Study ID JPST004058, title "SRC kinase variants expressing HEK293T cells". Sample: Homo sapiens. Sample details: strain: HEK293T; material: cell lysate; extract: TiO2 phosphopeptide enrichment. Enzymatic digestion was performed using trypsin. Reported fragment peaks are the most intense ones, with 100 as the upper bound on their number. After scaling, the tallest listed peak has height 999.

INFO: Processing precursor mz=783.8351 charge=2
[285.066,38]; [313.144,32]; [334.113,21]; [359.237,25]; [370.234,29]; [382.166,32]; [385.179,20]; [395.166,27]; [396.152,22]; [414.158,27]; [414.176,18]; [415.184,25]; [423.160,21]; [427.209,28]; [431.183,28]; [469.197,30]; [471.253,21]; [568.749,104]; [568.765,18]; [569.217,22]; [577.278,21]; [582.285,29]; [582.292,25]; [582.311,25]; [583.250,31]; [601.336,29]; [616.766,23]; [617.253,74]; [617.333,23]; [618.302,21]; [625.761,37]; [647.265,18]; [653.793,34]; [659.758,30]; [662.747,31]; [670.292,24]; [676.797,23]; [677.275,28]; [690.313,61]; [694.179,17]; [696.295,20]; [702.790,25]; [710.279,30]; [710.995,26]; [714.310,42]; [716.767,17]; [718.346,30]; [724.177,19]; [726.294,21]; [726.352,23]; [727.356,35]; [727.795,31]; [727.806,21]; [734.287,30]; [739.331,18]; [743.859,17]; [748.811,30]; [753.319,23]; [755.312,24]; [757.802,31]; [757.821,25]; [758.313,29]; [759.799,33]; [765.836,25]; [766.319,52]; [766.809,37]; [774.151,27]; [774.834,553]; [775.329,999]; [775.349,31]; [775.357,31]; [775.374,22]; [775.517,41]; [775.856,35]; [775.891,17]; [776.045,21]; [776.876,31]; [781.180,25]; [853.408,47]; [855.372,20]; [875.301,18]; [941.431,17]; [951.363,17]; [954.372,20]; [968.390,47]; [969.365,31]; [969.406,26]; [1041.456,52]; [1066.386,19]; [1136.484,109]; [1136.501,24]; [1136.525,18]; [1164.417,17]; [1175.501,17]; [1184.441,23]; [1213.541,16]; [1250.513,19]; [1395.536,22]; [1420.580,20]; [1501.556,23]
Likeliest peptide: QSTNPADNY(ph)HLAR (prob. 99%)
Calculated monoisotopic mass: 1565.6624 Da | Precursor mass error: -4.3 ppm | Intensity explained: 50% | Cleavages seen: 6 of 12 | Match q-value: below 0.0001 | From protein: Transcription initiation factor TFIID subunit 8 (TAF8, Q7Z7C8) | Residues the ladder does not order: Q1-T3, P5-A6, Y9-H10, L11-R13
Fragment annotation:
- p-NH3++, 775.329
- p-H2O++, 774.834
- y9, 1136.484
- y9++, 568.749
- y10-NH3++, 617.253
- y7, 968.390
- b7, 714.310
- y10++, 625.761
- b4, 431.183
- b4-NH3, 414.158
- y3, 359.237
- y10-H2O++, 616.766
- b7-H2O, 696.295
- y12-H2O, 1420.580
- y10, 1250.513
- y5, 739.331
- y7-NH3, 951.363